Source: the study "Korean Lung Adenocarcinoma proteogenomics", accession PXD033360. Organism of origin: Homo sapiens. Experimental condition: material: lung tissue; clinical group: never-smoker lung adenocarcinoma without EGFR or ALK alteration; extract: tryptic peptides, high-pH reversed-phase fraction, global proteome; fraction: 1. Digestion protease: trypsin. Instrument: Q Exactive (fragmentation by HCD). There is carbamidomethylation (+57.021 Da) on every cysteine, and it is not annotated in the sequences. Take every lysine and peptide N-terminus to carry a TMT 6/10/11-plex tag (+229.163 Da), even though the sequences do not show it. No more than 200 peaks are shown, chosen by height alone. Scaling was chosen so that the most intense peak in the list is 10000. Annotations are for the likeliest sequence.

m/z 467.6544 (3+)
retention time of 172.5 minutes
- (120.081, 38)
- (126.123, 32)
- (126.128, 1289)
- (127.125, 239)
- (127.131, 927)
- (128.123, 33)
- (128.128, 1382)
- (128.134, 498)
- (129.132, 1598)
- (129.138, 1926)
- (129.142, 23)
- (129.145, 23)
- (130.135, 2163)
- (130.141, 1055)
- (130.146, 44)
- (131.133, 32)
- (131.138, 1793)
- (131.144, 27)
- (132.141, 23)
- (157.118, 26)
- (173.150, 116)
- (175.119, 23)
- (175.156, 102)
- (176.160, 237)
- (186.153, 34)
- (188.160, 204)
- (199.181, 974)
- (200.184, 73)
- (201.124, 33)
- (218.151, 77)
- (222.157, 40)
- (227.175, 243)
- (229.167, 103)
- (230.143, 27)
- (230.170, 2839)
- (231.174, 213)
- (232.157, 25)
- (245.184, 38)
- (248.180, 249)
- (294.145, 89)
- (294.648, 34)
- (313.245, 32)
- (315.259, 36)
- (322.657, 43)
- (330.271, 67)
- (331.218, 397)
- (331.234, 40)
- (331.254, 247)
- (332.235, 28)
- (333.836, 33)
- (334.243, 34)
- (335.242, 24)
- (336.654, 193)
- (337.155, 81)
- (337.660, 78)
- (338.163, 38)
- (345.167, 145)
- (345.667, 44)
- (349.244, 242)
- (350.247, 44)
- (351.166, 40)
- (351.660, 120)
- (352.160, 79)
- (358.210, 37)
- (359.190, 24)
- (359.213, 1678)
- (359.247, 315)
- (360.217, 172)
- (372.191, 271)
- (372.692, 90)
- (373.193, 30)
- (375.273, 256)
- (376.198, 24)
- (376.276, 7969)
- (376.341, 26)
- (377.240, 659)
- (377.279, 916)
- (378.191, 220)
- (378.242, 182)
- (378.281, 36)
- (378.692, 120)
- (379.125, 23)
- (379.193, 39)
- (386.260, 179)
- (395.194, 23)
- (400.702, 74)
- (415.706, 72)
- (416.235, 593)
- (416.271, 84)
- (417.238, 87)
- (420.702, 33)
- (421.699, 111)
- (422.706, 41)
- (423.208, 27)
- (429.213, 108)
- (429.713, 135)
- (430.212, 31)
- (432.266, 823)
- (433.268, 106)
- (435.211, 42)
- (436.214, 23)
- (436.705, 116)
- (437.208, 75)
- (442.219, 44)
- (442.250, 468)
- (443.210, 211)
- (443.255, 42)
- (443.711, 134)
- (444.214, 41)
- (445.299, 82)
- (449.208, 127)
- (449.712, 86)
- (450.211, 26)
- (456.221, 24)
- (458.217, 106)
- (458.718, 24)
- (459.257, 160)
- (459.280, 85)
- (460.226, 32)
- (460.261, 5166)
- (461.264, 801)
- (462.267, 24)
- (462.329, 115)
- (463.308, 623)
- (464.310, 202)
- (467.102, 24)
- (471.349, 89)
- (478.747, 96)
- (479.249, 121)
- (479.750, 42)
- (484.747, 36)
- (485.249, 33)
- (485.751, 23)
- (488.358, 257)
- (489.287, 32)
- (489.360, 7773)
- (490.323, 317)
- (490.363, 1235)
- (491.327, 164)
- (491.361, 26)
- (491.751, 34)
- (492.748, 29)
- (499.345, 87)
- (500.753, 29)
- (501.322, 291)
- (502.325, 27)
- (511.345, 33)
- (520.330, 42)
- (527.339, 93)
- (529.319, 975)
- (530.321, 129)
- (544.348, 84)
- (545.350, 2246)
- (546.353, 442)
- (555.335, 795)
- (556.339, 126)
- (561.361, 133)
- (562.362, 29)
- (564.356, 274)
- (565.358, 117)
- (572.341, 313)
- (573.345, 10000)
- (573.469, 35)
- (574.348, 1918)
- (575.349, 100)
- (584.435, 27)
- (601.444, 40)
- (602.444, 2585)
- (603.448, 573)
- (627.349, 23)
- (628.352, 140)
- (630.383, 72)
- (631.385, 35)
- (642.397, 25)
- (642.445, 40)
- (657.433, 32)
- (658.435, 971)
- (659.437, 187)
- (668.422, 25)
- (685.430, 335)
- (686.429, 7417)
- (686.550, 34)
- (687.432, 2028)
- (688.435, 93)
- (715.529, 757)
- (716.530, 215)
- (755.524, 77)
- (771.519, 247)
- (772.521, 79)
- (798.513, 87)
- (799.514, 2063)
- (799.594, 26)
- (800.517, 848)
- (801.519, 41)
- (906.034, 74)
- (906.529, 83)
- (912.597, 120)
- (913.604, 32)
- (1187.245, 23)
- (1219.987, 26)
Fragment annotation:
376.276 → y1
489.360 → y2
245.184 → y2 2+
602.444 → y3
715.529 → y4
471.349 → y6 2+
359.213 → b1
460.261 → b2
573.345 → b3
686.429 → b4
799.514 → b5
912.597 → b6
359.247 → y1-NH3
584.435 → y3-H2O
442.250 → b2-H2O
555.335 → b3-H2O
668.422 → b4-H2O
331.218 → a1
432.266 → a2
545.350 → a3
658.435 → a4
771.519 → a5
199.181 → internal-LI-CO
227.175 → internal-LI
230.170 → tag ion
126.123 → reporter ion
126.128 → reporter ion
127.125 → reporter ion
127.131 → reporter ion
128.123 → reporter ion
128.128 → reporter ion
128.134 → reporter ion
129.132 → reporter ion
129.138 → reporter ion
129.142 → reporter ion
129.145 → reporter ion
130.135 → reporter ion
130.141 → reporter ion
130.146 → reporter ion
131.133 → reporter ion
131.138 → reporter ion
131.144 → reporter ion
132.141 → reporter ion 13C
200.184 → internal-LI-CO 13C
231.174 → tag ion 13C
360.217 → b1 13C
377.279 → y1 13C
378.281 → y1 13C2
433.268 → a2 13C
443.255 → b2-H2O 13C
461.264 → b2 13C
462.267 → b2 13C2
490.363 → y2 13C
546.353 → a3 13C
556.339 → b3-H2O 13C
574.348 → b3 13C
575.349 → b3 13C2
603.448 → y3 13C
659.437 → a4 13C
687.432 → b4 13C
688.435 → b4 13C2
716.530 → y4 13C
772.521 → a5 13C
800.517 → b5 13C
801.519 → b5 13C2
913.604 → b6 13C
Matches:
* ETLILLLK, 99%
Monoisotopic mass: 1399.9420 Da
Explained intensity: 85%
Backbone bonds with an ion: 7 of 7
Protein match: von Willebrand factor A domain-containing protein 5A (VWA5A, O00534)
Species: Homo sapiens
Precursor neutral mass: 1399.941 Da
Order not shown by the fragments: none